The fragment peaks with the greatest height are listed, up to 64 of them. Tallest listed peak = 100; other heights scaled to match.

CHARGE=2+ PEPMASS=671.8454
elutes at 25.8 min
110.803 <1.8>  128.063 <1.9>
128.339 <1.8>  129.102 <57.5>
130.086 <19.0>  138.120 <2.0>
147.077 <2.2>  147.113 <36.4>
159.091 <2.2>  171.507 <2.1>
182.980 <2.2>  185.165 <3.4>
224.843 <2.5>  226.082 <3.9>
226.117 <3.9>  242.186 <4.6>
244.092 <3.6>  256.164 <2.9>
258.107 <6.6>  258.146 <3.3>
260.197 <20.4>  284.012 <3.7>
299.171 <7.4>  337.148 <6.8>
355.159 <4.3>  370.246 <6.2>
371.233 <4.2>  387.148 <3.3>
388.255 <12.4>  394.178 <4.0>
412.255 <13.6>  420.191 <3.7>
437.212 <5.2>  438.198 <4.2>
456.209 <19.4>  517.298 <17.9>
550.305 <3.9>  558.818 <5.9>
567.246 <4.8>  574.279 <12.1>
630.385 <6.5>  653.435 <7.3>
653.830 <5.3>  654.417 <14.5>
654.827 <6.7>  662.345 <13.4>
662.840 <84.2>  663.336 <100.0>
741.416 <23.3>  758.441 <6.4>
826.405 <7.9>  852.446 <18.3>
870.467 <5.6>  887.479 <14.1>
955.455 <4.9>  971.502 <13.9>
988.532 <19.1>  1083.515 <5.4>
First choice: [-17.0265]-QDKTEQLEQLK - confident
PTMs: cyclisation to pyroglutamate on the N-terminus
Chemical formula: C57H95N15O22
Calculated mass: 1341.6776 Da
Intensity explained: 75%
Cleavages seen: 9 of 10
Protein: Calcium-binding and coiled-coil domain-containing protein 2 (CALCOCO2, Q13137)
Organism: Homo sapiens
Precursor neutral mass: 1341.676 Da
Assignments: {"147.113": "y1", "260.197": "y2", "388.255": "y3", "517.298": "y4", "630.385": "y5", "758.441": "y6", "887.479": "y7", "988.532": "y8", "558.818": "y9^2", "355.159": "b3", "456.209": "b4", "826.405": "b7", "129.102": "y1-H2O", "130.086": "y1-NH3", "242.186": "y2-H2O", "370.246": "y3-H2O", "371.233": "y3-NH3", "741.416": "y6-NH3", "870.467": "y7-NH3", "971.502": "y8-NH3", "550.305": "y9-NH3^2", "337.148": "b3-H2O", "438.198": "b4-H2O", "567.246": "b5-H2O", "662.840": "prec-H2O^2", "663.336": "prec-NH3^2", "258.107": "internal EQ"}

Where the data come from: Sample species: Homo sapiens. Acquired with HCD fragmentation.